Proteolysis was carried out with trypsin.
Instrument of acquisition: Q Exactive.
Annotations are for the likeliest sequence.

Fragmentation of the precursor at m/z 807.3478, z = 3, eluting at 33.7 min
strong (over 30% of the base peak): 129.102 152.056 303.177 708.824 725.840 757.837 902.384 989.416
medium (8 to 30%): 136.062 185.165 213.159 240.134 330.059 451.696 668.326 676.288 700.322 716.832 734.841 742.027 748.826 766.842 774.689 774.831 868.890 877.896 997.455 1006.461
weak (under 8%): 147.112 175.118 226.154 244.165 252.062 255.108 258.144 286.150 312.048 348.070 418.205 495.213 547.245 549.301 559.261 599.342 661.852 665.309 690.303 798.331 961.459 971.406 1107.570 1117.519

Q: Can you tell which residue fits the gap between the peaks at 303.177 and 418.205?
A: Gap 115.028: aspartate (D), residue mass 115.027.

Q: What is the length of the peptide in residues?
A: 19 residues.

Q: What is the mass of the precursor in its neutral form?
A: Multiplying (m/z − 1.00728) by 3 gives a neutral mass of 2419.022 Da.

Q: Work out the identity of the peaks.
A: y1+ at 175.118, a2+ at 185.165, b2+ at 213.159, y2-NH3+ at 286.150, y2+ at 303.177, y3+ at 418.205, y7++ at 451.696, y8++ at 495.213, y4+ at 547.245, y9++ at 559.261, b5+ at 599.342, y5+ at 676.288, y11-H2O++ at 690.303, precursor-H3PO4+++ at 774.689, y7+ at 902.384, y8-H2O+ at 971.406, y8+ at 989.416, y9+ at 1117.519

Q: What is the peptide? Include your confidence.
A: LVEKES(+79.97)QES(+79.97)LKSPEEEDQR [99%]

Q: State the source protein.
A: Nestin (Nes, Q6P5H2), residues 808 to 826.

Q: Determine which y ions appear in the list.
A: y1, y2, y3, y4, y5, y7, y8 and y9.

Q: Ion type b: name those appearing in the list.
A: b2 and b5.